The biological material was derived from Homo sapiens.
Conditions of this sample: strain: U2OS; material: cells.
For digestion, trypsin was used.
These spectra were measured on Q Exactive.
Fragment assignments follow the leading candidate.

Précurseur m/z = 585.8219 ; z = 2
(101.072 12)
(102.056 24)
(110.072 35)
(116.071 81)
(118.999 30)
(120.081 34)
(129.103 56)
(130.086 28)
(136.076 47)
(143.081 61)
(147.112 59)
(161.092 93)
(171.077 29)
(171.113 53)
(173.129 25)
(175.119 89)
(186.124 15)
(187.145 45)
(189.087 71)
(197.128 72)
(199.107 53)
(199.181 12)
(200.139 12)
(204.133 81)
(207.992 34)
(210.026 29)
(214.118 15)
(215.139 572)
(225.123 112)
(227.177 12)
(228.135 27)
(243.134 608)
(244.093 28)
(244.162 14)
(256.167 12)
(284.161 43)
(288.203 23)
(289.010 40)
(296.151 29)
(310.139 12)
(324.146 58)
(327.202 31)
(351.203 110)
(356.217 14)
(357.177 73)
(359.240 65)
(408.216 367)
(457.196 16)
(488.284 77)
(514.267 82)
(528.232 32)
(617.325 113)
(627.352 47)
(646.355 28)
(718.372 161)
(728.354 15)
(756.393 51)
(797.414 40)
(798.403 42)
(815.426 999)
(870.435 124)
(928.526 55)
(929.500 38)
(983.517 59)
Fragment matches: 175.119 is y1 +R, 288.203 is y2 +L, 359.240 is y3 +A, 488.284 is y4 +E, 617.325 is y5 +E, 718.372 is y6 +T, 815.426 is y7 +P, 408.216 is y7^2, 243.134 is b2 +EL, 356.217 is b3 +I, 797.414 is y7-H2O, 798.403 is y7-NH3, 225.123 is b2-H2O, 102.056 is a1, 215.139 is a2, 171.113 is PT-CO internal, 199.107 is PT internal, 199.181 is LI-CO internal, 227.177 is LI internal, 457.196 is PTEE internal, 528.232 is PTEEA internal
Possible peptides:
1. ELIPTEEALR 99%
Modified residues: none; Molecular formula: C51H87N13O18; Intensity explained: 64%; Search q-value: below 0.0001; Source protein: Plectin (PLEC, Q15149); Species: Homo sapiens; Observed mass: 1169.629 Da; Order not fixed by the main ion series: E1-L2